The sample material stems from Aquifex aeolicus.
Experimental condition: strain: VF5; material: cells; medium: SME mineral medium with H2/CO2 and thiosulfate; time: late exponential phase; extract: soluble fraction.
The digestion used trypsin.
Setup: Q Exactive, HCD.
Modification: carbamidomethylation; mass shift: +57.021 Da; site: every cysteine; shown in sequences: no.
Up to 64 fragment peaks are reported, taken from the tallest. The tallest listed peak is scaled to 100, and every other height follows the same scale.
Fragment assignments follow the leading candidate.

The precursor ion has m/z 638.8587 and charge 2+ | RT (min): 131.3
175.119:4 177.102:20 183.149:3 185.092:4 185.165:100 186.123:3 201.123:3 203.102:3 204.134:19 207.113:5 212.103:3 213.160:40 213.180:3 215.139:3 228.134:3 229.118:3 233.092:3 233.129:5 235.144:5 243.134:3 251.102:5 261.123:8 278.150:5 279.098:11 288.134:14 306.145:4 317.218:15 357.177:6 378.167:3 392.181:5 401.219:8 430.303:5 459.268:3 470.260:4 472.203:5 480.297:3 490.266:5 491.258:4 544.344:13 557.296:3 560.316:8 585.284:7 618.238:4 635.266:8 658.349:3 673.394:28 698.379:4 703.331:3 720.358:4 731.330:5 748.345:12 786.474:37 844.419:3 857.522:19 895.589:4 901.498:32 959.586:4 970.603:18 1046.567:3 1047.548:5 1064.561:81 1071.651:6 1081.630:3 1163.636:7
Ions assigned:
  204.134 y2
  317.218 y3
  430.303 y4
  544.344 y5
  673.394 y6
  786.474 y7
  901.498 y8
  1064.561 y9
  1163.636 y10
  213.160 b2
  186.123 y2-H2O
  1047.548 y9-NH3
  185.165 a2
  201.123 internal-DL-CO
  215.139 internal-LE-CO
  228.134 internal-NI
  229.118 internal-DL
  243.134 internal-LE
  251.102 internal-YD-CO
  279.098 internal-YD
  357.177 internal-LEN
  378.167 internal-VYD
  392.181 internal-YDL
  470.260 internal-LENI
  472.203 internal-DLEN
ID: LVYDLENILGK 99%
Chemical formula: C59H97N13O18
Calculated mass: 1275.7075 Da
Cleavages seen: 9 of 10
From protein: prephenate dehydrogenase (tyrA, O67636)
Position in protein: 131-141
Species: Aquifex aeolicus
Neutral mass: 1275.703 Da